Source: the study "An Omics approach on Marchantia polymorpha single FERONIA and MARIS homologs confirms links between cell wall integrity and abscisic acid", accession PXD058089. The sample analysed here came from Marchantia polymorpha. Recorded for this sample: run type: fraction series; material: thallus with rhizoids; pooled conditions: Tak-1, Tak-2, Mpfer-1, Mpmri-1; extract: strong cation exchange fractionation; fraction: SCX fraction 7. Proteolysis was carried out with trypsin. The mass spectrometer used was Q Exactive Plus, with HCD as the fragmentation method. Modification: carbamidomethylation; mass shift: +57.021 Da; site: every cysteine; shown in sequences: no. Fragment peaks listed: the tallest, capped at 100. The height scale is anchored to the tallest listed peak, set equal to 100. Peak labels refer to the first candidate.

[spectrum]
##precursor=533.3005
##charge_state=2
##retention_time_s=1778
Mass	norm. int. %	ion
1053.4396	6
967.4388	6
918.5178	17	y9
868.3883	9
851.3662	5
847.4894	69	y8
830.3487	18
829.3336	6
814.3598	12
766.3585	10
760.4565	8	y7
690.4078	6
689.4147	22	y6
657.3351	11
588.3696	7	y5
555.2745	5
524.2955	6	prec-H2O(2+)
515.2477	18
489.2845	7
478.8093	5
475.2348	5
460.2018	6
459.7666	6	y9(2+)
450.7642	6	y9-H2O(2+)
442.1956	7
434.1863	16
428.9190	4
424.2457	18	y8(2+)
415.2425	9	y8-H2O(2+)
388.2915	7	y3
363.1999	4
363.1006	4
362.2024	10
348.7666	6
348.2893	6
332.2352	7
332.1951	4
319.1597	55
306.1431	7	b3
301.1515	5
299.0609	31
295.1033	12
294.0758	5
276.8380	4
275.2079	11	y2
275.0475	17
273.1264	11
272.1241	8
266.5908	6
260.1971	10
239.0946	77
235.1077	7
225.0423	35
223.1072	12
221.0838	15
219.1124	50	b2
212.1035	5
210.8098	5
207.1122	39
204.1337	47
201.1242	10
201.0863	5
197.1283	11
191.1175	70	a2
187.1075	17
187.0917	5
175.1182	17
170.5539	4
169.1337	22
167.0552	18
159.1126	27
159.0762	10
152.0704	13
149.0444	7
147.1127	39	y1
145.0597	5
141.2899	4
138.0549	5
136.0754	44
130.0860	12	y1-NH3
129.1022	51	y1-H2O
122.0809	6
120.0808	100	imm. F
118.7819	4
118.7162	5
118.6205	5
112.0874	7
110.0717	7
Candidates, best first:
#1 FASATEALKK - 99%
Modified residues: none
Formula: C48H80N12O15
Error: -0.2 ppm
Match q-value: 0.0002